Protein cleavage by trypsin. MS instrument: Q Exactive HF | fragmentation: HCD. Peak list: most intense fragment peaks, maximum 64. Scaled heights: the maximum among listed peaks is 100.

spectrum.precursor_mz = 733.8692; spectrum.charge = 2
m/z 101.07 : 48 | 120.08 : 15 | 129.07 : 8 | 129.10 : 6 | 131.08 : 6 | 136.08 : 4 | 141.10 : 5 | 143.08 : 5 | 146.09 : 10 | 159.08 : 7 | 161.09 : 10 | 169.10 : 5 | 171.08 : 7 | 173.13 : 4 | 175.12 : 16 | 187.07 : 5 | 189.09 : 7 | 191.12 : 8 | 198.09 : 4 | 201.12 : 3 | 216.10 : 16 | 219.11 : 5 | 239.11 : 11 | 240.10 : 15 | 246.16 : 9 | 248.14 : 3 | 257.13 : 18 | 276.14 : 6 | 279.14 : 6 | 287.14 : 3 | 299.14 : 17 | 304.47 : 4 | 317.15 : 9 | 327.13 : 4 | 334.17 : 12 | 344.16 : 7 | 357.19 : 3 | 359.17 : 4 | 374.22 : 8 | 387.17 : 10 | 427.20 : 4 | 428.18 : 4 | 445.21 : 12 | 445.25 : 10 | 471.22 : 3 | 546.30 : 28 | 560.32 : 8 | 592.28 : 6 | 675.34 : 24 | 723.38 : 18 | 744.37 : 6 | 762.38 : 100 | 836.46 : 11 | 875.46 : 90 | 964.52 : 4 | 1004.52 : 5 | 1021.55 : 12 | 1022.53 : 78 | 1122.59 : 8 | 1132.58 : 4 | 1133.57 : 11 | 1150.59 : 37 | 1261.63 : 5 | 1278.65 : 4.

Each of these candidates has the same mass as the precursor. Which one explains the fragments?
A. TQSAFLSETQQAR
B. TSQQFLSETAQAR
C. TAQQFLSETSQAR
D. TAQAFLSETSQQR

B. Series b and y, matched ions: 5 for A, 15 for B, 3 for C and 1 for D.

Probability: 99%
Peak annotations: {"101.07": "immonium Q", "120.08": "immonium F", "161.09": "a2", "171.08": "b2-H2O", "173.13": "int LS-CO", "175.12": "y1", "189.09": "b2", "198.09": "int SQ-H2O", "201.12": "int LS", "216.10": "int SQ", "246.16": "y2", "248.14": "int QF-CO", "257.13": "int QQ", "276.14": "int QF", "299.14": "b3-H2O", "317.15": "b3", "344.16": "int SQQ", "357.19": "y3-NH3", "374.22": "y3", "427.20": "b4-H2O", "428.18": "b4-NH3", "445.21": "b4", "445.25": "y4", "546.30": "y5", "592.28": "b5", "675.34": "y6", "744.37": "y7-H2O", "762.38": "y7", "875.46": "y8", "1004.52": "y9-H2O", "1022.53": "y9", "1132.58": "y10-H2O", "1133.57": "y10-NH3", "1150.59": "y10", "1261.63": "y11-NH3", "1278.65": "y11"}